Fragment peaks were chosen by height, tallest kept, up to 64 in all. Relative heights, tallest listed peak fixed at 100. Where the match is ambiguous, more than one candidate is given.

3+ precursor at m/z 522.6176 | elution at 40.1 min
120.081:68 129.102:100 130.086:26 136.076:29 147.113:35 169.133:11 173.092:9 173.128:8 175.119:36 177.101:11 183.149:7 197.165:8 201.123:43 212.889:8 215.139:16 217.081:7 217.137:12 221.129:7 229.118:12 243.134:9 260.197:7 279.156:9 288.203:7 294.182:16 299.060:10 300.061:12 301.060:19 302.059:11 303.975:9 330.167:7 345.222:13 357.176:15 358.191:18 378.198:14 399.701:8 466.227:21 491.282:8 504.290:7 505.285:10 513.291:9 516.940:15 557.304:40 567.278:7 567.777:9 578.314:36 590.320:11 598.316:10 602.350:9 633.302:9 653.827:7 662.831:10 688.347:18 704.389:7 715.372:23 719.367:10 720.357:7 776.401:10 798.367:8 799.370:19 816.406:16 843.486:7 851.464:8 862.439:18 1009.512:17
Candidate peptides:
#1 KLESVFFHSLSGSK (99%)
PTMs: none | Elemental formula: C72H112N18O21 | Calculated monoisotopic mass: 1564.8249 Da | Cleavages seen: 10 of 13 | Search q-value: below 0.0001 | Measured neutral mass: 1564.831 Da
Matched peaks:
147.113  y1
378.198  y4
491.282  y5
578.314  y6
715.372  y7
358.191  y7++
862.439  y8
1009.512  y9
598.316  y11++
662.831  y12++
719.367  y13++
704.389  b6
851.464  b7
129.102  y1-H2O
130.086  y1-NH3
653.827  y12-H2O++
516.940  precursor-NH3+++
330.167  int(LES)
120.081  immonium F

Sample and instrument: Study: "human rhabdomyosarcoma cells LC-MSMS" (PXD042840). Source species: Homo sapiens. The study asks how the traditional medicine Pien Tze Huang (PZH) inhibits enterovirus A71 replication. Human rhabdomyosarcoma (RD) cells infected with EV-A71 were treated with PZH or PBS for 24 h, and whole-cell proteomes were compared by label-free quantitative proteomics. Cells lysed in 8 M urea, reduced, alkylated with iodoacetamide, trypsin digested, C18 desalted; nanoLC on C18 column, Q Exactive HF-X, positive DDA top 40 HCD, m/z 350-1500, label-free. Experimental condition: run type: blank. The digesting enzyme was trypsin. Note that fragmentation was by HCD.